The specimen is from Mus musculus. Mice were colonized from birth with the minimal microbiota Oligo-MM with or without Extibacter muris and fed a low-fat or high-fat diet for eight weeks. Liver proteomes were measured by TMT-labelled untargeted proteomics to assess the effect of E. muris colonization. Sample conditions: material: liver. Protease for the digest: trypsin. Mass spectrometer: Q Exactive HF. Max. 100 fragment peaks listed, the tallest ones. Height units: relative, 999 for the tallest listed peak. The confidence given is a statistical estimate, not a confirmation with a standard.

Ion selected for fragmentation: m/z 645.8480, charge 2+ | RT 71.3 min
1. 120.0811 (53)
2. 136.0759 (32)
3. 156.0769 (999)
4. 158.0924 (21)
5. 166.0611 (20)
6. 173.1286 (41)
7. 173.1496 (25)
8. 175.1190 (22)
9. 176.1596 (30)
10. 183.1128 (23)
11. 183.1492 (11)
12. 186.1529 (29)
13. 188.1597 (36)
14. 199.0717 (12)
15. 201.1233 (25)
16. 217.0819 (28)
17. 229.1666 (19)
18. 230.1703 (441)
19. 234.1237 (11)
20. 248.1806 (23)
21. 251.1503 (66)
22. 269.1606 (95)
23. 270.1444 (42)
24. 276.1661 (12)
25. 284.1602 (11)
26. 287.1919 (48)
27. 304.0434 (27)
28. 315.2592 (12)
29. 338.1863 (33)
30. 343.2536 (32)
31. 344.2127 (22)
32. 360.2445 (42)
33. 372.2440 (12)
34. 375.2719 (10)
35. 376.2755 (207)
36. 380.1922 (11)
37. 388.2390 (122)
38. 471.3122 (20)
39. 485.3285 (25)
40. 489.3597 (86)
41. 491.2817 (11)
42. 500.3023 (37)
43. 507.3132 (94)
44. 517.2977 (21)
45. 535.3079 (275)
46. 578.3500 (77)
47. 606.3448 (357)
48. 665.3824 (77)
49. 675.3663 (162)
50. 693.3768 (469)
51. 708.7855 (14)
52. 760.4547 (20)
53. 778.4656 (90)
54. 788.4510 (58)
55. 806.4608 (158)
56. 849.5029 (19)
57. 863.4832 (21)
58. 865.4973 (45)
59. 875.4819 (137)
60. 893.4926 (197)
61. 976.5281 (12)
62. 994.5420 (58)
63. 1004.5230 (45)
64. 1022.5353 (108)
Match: [TMT6plex]-GTFASLSELH [near certain]
Molecular formula: C55[13C]4H92N13[15N]O18
Calculated monoisotopic mass: 1289.6819 Da
Precursor error: -0.3 ppm
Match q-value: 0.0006
Order taken from the database: none
Fragment matches:
156.0769: y1
269.1606: y2
287.1919: b1
388.2390: b2
535.3079: b3
606.3448: b4
693.3768: b5
806.4608: b6
893.4926: b7
1022.5353: b8
251.1503: y2-18
380.1922: y3-18
517.2977: b3-18
675.3663: b5-18
788.4510: b6-18
875.4819: b7-18
360.2445: a2
507.3132: a3
578.3500: a4
665.3824: a5
778.4656: a6
865.4973: a7
994.5420: a8
173.1286: internal SL-28
183.1128: internal SL-18
199.0717: internal SE-18
201.1233: internal SL
217.0819: internal SE
120.0811: imm(F)
230.1703: intact tag